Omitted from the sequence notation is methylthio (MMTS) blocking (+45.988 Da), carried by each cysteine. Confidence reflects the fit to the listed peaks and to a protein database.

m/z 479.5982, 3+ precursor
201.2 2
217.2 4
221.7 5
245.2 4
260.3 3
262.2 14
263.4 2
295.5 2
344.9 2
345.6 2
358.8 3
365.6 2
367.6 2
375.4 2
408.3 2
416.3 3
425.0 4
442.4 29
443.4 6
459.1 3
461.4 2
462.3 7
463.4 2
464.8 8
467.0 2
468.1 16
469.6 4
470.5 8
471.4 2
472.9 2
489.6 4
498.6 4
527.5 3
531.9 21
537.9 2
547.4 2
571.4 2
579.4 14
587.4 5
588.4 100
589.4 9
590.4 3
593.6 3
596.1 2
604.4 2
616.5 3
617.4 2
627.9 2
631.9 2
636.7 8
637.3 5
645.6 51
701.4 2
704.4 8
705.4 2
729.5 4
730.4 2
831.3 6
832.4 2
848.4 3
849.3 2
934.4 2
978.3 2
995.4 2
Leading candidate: FNIKTEDFPVVK - 99%
Modifications: none
Molecular formula: C68H105N15O19
Precursor error: +1.1 ppm
Intensity explained: 66%
Bond coverage: 8 of 11
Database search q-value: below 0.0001
Taxon: Bemisia tabaci
Peak assignments: 588.4 y10^2+ | 645.6 y11^2+ | 442.4 y4 | 531.9 y9^2+ | 468.1 y8^2+ | 262.2 b2 | 579.4 y10-H2O^2+ | 636.7 y11-H2O^2+ or b11-H2O^2+ | 704.4 y6 | 443.4 y4 13C | 245.2 b2-NH3 | 848.4 b7 | 934.4 y8 | 995.4 b8 | 375.4 b3 | 604.4 b5 | 849.3 b7 13C | 705.4 y6 13C

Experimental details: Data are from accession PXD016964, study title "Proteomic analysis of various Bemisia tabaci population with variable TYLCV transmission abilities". The specimen is from Bemisia tabaci. Sample details: material: whole adult insects; medium: cotton seedlings. Digestion of the proteins employed trypsin. Measurements were performed with LTQ Orbitrap Velos as the instrument. Fragment tolerance: 0.5 m/z.